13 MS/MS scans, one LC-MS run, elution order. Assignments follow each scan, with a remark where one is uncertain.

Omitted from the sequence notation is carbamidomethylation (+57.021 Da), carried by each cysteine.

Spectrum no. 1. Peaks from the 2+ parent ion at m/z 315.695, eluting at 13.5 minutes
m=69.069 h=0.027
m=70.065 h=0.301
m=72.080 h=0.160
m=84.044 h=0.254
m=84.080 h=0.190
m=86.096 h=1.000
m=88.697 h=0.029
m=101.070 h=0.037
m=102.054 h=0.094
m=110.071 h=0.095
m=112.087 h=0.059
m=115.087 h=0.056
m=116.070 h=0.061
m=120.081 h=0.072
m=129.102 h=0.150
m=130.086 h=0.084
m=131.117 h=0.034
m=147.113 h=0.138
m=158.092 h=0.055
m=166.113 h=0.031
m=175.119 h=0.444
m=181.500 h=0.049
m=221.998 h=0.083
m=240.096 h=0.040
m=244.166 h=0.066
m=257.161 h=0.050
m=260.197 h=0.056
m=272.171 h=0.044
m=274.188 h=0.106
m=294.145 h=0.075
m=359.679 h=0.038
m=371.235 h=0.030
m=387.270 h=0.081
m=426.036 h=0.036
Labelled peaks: none made
Leading candidate: unidentified
Observed mass: 629.375 Da

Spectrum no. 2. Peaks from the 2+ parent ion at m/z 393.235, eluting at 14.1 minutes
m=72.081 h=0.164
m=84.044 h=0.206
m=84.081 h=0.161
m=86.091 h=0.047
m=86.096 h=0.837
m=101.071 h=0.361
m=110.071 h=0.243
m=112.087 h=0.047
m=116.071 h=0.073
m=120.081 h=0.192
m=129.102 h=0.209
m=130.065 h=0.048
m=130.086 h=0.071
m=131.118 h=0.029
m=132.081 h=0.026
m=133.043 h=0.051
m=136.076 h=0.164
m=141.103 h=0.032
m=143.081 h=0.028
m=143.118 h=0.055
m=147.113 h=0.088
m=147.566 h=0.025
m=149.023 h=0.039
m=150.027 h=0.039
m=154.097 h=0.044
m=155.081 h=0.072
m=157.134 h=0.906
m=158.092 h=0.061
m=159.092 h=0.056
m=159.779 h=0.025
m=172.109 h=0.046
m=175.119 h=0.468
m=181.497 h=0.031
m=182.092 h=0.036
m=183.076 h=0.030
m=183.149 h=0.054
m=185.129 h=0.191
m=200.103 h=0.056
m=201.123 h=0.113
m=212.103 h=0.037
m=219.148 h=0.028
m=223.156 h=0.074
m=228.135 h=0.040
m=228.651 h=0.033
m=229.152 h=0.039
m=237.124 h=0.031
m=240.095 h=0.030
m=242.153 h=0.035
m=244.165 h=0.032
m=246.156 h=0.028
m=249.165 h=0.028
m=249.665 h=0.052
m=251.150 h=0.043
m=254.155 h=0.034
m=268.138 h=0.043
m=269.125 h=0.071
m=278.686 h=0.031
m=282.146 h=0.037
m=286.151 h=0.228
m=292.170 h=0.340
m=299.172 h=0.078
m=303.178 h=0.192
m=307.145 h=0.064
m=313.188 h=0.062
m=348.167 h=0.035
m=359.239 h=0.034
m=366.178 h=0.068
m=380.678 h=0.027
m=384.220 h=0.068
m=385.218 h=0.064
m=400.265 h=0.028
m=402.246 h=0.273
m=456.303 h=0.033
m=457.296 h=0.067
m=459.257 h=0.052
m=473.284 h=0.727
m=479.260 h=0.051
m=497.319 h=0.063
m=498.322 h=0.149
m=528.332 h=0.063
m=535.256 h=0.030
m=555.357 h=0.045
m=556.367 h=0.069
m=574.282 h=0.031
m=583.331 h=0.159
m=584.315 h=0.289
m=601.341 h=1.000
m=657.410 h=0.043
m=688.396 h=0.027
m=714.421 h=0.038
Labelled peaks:
175.119 → y1 +R
303.178 → y2 +Q
402.246 → y3 +V
473.284 → y4 +A
601.341 → y5 +Q
714.421 → y6 +L
185.129 → b2 +AL
313.188 → b3 +Q
158.092 → y1-NH3
286.151 → y2-NH3
385.218 → y3-NH3
584.315 → y5-NH3
157.134 → a2
172.109 → internal QA-CO
200.103 → internal QA
228.135 → internal VQ
242.153 → internal LQ
299.172 → internal QAV
72.081 → imm(V)
84.044 → imm(Q-NH3)
86.096 → imm(L/I)
101.071 → imm(Q)
112.087 → imm(R-NH3)
Leading candidate: ALQAVQR
Assignment confidence: 95%
Molecular formula: C33H60N12O10
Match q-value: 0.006
Protein: ARID/BRIGHT DNA binding domain-containing protein (TGME49_246170, S8ERL9)
Species: Toxoplasma gondii
Observed mass: 784.455 Da

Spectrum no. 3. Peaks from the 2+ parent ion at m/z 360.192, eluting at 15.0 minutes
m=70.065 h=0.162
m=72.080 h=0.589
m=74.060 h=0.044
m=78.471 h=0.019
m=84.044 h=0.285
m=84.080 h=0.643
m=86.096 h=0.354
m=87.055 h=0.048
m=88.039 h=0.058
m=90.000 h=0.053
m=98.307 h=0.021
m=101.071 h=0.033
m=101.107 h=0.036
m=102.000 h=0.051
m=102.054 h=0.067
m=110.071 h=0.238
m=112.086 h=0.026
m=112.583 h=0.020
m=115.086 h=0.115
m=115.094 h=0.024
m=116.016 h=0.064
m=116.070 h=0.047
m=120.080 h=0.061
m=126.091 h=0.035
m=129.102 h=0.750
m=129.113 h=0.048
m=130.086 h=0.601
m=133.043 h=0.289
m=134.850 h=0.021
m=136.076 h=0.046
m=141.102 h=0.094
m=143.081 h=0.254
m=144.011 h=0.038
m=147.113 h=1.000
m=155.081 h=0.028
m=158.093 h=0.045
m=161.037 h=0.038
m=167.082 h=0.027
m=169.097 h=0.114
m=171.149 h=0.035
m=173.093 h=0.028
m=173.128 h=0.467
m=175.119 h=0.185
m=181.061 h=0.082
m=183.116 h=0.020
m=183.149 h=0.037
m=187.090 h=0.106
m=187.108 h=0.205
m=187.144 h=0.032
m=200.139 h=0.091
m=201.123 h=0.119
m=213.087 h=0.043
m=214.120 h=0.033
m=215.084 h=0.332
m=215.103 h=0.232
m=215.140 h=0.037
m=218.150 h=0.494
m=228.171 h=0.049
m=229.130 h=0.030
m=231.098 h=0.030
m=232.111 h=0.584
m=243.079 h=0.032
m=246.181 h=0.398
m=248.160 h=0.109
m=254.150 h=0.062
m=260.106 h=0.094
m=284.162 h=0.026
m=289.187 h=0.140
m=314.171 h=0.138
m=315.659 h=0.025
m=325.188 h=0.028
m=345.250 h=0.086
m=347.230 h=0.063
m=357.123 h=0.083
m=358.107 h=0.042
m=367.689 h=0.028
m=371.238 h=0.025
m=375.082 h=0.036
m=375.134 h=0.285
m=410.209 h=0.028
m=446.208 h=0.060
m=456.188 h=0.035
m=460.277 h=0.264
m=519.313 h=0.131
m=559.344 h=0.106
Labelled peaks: none made
Leading candidate: no peptide assigned
Observed mass: 718.369 Da

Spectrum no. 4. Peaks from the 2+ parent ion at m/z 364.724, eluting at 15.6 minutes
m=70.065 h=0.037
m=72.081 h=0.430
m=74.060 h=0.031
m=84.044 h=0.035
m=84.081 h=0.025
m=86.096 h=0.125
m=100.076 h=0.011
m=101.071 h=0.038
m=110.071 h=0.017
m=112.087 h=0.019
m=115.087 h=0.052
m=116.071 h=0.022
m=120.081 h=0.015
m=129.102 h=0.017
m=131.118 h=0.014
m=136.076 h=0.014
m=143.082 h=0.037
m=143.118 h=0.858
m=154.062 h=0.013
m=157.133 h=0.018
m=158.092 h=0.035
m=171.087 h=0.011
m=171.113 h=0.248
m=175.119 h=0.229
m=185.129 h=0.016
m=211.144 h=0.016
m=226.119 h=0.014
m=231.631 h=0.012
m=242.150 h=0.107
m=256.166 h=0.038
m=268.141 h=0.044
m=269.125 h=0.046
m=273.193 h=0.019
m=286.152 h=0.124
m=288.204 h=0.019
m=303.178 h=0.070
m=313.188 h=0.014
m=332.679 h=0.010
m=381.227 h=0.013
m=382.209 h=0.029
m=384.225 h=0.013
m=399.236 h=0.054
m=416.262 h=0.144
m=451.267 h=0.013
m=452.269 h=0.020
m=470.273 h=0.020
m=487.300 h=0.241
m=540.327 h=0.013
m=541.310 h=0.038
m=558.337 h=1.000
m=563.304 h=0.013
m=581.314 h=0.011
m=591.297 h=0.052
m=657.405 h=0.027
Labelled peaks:
175.119 → y1 +R
303.178 → y2 +Q
416.262 → y3 +L
487.300 → y4 +A
558.337 → y5 +A
657.405 → y6 +V
171.113 → b2 +AV
242.150 → b3 +A
313.188 → b4 +A
158.092 → y1-NH3
286.152 → y2-NH3
399.236 → y3-NH3
470.273 → y4-NH3
541.310 → y5-NH3
143.118 → a2
115.087 → internal AA-CO
143.082 → internal AA
157.133 → internal AL-CO
185.129 → internal AL
256.166 → internal AAL
384.225 → internal AALQ
72.081 → imm(V)
84.044 → imm(Q-NH3)
86.096 → imm(L/I)
101.071 → imm(Q)
112.087 → imm(R-NH3)
Leading candidate: AVAALQR
Assignment confidence: 95%
Molecular formula: C31H57N11O9
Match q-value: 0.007
Protein: Uncharacterized protein (TGME49_221870, S8GJI9)
Species: Toxoplasma gondii
Observed mass: 727.433 Da

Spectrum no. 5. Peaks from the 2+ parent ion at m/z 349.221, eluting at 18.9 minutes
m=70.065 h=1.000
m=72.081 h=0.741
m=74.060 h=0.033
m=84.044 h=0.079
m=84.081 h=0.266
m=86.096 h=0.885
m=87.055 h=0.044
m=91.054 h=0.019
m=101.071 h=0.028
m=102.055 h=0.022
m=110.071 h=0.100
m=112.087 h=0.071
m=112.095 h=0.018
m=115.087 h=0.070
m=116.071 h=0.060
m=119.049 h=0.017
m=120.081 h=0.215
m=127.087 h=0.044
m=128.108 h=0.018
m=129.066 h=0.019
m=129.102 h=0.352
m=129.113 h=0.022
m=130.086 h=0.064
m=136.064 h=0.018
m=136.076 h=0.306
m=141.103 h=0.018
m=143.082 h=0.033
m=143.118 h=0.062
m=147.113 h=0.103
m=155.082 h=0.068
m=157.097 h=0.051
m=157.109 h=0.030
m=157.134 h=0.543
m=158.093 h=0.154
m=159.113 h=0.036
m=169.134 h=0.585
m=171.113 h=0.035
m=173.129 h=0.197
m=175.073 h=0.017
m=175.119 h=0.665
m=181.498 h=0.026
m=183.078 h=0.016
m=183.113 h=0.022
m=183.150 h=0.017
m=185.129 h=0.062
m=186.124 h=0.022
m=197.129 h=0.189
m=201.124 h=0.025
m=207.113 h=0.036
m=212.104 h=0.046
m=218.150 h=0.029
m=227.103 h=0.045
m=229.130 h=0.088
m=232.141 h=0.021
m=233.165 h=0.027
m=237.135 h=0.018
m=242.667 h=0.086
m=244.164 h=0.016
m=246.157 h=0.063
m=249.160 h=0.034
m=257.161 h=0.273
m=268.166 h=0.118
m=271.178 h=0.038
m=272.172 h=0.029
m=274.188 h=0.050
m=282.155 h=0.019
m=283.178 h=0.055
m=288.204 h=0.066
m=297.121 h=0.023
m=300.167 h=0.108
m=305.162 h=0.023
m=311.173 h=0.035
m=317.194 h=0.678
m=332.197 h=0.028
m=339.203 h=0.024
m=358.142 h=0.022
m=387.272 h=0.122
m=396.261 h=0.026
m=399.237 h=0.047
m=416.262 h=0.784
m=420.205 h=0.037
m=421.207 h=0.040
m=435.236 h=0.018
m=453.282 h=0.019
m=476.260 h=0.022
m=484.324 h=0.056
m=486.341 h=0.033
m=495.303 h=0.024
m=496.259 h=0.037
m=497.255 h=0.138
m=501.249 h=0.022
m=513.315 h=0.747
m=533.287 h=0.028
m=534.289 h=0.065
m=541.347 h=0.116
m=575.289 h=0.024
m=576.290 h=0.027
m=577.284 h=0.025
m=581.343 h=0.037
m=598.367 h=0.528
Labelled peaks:
175.119 → y1 +R
288.204 → y2 +L
387.272 → y3 +V
484.324 → y4 +P
242.667 → y4++
541.347 → y5 +G
271.178 → y5++
598.367 → y6 +G
157.097 → b2 +VG
311.173 → b4 +GP
157.109 → y1-H2O
158.093 → y1-NH3
581.343 → y6-NH3
129.102 → a2
186.124 → a3
283.178 → a4
212.104 → internal GGP
70.065 → imm(P)
72.081 → imm(V)
86.096 → imm(L/I)
112.087 → imm(R-NH3)
129.113 → imm(R)
Leading candidate: VGGPVLR
Assignment confidence: 85%
Not ruled out: ALPVAAR, probability 10%
More than one peptide fits the precursor and some of the fragments.
Molecular formula: C31H56N10O8
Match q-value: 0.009
Observed mass: 696.427 Da

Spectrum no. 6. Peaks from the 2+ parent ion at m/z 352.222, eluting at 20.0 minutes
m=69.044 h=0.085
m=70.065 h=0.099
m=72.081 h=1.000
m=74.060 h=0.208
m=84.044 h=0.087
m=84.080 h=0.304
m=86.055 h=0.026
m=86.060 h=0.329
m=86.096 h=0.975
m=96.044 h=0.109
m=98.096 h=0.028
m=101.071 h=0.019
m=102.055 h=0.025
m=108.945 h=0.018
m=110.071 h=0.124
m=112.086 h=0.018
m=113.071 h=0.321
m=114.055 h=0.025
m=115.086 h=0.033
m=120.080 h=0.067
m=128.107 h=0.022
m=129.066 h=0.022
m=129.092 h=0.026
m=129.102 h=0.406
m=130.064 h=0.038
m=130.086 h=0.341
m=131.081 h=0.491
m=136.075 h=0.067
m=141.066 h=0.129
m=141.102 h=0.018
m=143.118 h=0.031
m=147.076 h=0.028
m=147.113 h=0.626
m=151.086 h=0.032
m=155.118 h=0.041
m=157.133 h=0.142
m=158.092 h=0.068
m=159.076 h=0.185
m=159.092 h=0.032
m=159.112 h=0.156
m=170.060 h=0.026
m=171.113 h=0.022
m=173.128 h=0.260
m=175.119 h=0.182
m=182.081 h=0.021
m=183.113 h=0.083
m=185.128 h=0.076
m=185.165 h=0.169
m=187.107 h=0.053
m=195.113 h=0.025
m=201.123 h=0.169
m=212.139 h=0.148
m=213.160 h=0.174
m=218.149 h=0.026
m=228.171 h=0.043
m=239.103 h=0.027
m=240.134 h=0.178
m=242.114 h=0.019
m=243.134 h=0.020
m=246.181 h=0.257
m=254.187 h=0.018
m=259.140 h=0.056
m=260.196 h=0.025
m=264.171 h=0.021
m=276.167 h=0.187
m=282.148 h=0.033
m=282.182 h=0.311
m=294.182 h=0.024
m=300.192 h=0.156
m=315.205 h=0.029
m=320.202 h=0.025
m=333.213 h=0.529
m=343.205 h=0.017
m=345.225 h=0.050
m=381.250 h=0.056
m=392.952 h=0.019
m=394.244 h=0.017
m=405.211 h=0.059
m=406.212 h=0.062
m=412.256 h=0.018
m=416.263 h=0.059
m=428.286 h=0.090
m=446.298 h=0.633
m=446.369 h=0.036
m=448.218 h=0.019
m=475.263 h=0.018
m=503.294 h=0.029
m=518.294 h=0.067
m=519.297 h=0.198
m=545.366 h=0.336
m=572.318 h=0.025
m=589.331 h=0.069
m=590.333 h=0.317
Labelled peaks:
147.113 → y1 +K
246.181 → y2 +V
333.213 → y3 +S
446.298 → y4 +L
545.366 → y5 +V
159.076 → b2 +GT
129.102 → y1-H2O
130.086 → y1-NH3
228.171 → y2-H2O
315.205 → y3-H2O
428.286 → y4-H2O
141.066 → b2-H2O
240.134 → b3-H2O
131.081 → a2
159.112 → internal SV-CO
173.128 → internal TV-CO
183.113 → internal TV-H2O
185.165 → internal VL-CO
187.107 → internal SV
201.123 → internal TV
213.160 → internal VL
282.182 → internal VLS-H2O
300.192 → internal VLS
72.081 → imm(V)
74.060 → imm(T)
84.080 → imm(K-NH3)
86.096 → imm(L/I)
Leading candidate: GTVLSVK
Assignment confidence: 85%
Not ruled out: another sequence or form, probability 15%
Molecular formula: C31H58N8O10
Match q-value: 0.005
Protein: U5 snRNP-associated subunit, putative (TGME49_205220, S8F2L2)
Species: Toxoplasma gondii
Observed mass: 702.429 Da

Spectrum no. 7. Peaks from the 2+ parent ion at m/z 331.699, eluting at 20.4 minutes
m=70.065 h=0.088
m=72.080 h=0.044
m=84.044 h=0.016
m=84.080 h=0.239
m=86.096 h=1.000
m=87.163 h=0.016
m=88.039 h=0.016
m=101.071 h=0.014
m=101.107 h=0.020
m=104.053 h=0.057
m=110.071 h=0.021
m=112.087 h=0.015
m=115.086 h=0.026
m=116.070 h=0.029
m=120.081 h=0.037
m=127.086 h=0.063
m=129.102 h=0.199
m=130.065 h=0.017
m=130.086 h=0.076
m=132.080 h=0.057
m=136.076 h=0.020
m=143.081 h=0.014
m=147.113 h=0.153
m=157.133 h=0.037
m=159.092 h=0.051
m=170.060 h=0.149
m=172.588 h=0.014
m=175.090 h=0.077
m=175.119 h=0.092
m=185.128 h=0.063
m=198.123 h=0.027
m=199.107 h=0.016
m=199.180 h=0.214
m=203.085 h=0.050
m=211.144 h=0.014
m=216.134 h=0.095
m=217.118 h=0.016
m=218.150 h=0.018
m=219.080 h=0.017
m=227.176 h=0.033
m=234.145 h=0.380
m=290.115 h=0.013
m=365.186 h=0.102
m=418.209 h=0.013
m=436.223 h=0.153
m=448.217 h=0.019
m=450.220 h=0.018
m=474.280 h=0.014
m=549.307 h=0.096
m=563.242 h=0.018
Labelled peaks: none made
Leading candidate: no confident match
Observed mass: 661.383 Da

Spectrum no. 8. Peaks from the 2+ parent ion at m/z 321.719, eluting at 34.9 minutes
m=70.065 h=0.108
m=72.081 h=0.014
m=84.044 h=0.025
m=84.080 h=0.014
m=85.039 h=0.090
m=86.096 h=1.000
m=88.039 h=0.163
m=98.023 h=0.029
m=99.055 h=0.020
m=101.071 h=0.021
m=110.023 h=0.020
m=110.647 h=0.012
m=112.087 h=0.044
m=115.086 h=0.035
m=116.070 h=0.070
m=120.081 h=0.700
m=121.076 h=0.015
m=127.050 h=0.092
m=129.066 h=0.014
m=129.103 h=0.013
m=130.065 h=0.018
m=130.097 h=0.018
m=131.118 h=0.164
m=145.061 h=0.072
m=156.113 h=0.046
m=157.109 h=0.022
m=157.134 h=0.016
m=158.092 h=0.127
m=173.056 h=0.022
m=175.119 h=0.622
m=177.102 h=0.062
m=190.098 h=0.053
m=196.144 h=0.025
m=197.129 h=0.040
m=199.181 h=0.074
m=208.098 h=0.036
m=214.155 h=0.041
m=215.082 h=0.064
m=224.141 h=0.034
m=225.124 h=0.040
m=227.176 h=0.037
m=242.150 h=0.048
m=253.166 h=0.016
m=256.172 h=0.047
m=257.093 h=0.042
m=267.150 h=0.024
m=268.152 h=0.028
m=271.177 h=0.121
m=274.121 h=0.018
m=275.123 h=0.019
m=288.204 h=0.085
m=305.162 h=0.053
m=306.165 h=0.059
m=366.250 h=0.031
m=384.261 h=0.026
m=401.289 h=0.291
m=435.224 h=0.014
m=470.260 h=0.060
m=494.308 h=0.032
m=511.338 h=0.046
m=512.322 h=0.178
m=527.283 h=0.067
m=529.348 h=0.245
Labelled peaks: none made
Leading candidate: unidentified
Observed mass: 641.423 Da

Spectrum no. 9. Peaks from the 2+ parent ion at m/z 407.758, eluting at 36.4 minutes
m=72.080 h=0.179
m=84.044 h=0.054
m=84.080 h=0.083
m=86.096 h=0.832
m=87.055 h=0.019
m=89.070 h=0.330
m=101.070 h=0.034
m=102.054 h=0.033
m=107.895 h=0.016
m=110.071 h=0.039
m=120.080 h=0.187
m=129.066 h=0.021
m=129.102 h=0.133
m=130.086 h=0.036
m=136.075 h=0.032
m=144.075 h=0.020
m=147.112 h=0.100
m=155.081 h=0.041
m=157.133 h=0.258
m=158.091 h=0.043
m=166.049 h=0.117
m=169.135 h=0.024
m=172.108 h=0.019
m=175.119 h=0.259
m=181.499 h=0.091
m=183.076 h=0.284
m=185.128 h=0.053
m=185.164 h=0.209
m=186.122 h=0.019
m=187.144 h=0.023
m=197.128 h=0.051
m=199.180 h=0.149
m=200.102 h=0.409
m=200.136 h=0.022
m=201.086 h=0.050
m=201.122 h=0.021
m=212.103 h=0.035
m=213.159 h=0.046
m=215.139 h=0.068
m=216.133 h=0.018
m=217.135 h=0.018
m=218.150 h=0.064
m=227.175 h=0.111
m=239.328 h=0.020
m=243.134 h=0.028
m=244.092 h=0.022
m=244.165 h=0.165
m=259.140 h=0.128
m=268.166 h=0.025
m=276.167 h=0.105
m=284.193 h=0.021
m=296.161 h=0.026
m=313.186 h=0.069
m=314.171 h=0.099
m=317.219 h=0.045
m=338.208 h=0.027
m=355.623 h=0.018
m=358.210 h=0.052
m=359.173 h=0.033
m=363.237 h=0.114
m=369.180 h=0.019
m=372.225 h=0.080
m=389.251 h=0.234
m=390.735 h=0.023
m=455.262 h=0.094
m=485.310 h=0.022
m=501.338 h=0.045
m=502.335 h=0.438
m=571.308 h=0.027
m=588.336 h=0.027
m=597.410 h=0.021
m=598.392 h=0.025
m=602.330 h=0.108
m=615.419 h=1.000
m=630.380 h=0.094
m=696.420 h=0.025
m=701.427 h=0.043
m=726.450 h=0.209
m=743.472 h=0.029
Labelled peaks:
175.119 → y1 +R
276.167 → y2 +T
389.251 → y3 +L
502.335 → y4 +L
615.419 → y5 +L
743.472 → y6 +Q
200.102 → b2 +AQ
313.186 → b3 +L
158.091 → y1-NH3
259.140 → y2-NH3
372.225 → y3-NH3
485.310 → y4-NH3
597.410 → y5-H2O
598.392 → y5-NH3
726.450 → y6-NH3
363.237 → y6-H2O++
183.076 → b2-NH3
296.161 → b3-NH3
172.108 → a2
187.144 → internal LT-CO
197.128 → internal LT-H2O
199.180 → internal LL-CO
215.139 → internal LT
227.175 → internal LL
84.044 → imm(Q-NH3)
86.096 → imm(L/I)
101.070 → imm(Q)
Leading candidate: AQLLLTR
Assignment confidence: 90%
Molecular formula: C36H67N11O10
Observed mass: 813.501 Da

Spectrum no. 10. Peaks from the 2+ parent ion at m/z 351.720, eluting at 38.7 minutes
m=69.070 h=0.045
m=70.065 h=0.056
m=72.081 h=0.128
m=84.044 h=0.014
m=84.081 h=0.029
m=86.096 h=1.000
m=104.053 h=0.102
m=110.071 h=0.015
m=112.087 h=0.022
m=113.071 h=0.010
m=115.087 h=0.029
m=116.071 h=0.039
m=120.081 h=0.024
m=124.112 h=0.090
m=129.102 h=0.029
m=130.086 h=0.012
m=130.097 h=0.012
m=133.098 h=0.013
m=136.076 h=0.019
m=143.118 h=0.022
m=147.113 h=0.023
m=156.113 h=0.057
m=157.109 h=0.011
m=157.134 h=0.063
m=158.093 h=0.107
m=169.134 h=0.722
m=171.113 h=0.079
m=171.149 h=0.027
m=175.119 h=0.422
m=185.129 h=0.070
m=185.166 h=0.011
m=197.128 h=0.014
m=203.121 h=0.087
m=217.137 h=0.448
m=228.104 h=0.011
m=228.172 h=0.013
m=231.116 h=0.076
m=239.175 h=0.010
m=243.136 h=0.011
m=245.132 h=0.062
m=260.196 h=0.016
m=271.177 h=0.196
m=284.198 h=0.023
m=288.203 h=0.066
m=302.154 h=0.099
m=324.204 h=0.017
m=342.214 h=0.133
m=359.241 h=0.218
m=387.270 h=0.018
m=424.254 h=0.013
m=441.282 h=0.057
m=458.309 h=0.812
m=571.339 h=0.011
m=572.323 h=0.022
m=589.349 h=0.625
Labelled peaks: none made
Leading candidate: no reliable match
Observed mass: 701.425 Da

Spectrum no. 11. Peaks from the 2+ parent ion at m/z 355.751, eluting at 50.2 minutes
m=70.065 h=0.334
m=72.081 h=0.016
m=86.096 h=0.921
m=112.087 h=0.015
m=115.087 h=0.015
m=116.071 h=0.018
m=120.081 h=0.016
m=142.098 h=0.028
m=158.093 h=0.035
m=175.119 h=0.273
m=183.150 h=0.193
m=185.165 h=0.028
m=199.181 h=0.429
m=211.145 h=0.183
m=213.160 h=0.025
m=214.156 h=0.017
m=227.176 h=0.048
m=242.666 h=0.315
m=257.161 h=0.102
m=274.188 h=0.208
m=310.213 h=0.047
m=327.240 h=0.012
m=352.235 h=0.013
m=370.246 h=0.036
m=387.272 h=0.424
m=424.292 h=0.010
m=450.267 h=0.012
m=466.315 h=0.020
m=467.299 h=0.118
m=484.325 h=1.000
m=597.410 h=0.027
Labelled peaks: none made
Leading candidate: no peptide assigned
Observed mass: 709.487 Da

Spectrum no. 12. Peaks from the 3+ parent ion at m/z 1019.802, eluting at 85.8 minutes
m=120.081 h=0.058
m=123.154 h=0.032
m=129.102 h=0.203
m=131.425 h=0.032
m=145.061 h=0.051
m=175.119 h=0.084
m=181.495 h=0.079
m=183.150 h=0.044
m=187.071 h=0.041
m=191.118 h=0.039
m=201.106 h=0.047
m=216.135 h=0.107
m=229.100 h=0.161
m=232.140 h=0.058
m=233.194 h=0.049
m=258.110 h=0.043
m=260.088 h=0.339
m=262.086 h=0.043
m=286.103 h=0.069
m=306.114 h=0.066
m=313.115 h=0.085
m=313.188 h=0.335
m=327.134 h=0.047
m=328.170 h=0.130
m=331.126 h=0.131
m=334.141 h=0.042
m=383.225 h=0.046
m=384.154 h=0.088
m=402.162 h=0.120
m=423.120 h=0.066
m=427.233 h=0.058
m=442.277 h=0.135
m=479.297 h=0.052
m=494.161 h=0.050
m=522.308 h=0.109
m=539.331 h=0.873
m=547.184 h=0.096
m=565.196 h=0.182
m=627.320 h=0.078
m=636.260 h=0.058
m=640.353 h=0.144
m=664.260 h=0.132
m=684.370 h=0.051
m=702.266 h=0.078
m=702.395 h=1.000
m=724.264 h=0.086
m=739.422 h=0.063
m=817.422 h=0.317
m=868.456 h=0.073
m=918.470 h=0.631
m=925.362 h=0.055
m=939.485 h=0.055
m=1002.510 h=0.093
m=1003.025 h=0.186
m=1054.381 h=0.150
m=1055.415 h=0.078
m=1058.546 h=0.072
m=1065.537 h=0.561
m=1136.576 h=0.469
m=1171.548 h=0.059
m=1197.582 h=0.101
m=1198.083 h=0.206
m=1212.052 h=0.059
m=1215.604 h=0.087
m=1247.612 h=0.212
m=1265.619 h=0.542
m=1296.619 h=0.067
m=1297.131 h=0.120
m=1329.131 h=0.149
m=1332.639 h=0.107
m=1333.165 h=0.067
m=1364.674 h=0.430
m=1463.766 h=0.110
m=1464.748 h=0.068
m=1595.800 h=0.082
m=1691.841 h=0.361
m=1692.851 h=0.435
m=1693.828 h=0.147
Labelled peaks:
175.119 → y1 +R
817.422 → y8
145.061 → b2 +SG
260.088 → b3 +D
331.126 → b4 +A
402.162 → b5 +A
313.115 → b4-H2O
384.154 → b5-H2O
Leading candidate: SGDAAELSACCVDYTGQWVAVGGADQTLR
Assignment confidence: 50%
Not ruled out: another sequence or form, probability 50%
Observed mass: 3056.384 Da

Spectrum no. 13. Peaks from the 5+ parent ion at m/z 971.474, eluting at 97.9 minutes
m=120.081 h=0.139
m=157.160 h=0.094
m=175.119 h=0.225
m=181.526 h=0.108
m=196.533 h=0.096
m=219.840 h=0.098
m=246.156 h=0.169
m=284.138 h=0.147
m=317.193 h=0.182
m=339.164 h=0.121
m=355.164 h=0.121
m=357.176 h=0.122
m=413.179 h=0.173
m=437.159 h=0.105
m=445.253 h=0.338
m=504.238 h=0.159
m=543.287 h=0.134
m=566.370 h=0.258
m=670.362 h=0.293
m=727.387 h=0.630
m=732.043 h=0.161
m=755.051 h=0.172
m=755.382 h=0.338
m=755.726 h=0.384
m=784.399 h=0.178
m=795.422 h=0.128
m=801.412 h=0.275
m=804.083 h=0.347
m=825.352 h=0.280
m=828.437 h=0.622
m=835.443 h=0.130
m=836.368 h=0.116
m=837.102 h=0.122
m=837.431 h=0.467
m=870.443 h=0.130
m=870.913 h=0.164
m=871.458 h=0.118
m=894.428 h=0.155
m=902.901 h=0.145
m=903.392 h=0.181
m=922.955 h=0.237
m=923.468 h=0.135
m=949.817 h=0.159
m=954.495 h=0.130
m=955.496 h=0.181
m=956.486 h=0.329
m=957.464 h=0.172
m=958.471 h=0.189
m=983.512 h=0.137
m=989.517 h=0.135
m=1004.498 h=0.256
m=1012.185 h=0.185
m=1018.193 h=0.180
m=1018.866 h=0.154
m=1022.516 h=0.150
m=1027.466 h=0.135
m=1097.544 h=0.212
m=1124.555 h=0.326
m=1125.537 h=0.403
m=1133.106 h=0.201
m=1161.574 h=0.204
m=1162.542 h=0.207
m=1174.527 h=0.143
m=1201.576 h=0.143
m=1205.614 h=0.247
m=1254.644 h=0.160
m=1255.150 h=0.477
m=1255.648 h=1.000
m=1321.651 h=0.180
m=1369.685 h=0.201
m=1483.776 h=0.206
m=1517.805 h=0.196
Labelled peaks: none made
Leading candidate: not identified
Observed mass: 4852.334 Da

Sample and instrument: The sample under study is from Toxoplasma gondii ME49. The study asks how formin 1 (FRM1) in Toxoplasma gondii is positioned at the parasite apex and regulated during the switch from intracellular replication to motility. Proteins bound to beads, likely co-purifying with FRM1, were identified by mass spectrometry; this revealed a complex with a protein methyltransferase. Experimental condition: strain: ME49; extract: in-gel tryptic digest. The proteins had been digested by trypsin. Note that the instrument was Orbitrap Eclipse.